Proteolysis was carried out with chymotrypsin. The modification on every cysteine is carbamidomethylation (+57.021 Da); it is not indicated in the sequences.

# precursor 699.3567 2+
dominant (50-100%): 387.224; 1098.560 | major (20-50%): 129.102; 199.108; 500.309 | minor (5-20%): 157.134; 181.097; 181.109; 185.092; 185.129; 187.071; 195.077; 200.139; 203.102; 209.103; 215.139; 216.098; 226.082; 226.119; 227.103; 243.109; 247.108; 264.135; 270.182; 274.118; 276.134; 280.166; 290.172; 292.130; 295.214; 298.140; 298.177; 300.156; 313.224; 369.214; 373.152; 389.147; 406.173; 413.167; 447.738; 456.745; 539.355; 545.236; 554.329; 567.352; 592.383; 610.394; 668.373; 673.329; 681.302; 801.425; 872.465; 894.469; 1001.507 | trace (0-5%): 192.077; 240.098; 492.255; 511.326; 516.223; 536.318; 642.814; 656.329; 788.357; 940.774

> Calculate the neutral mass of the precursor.
Evaluating 2 × (m/z − 1.00728) gives 1396.699 Da.

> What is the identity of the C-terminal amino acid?
W = tryptophan.

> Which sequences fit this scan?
{"IADPEAKKPQDW": "high, 99%"}

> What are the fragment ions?
* 1098.560 = y9
* 545.236 = y4
* 872.465 = y7
* 673.329 = y5
* 157.134 = a2
* 300.156 = b3
* 185.129 = b2
* 554.329 = int PEAKK
* 298.140 = int PEA
* 801.425 = y6
* 1001.507 = y8
* 413.167 = int ADPE
* 642.814 = y11^2
* 492.255 = y8-18^2

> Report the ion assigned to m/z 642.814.
The ion y11^2 gives the peak at m/z 642.814; it corresponds to the last 11 residues (ADPEAKKPQDW), charge 2+.

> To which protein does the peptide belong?
Calnexin (cnx-1, P34652), residues 323 to 334.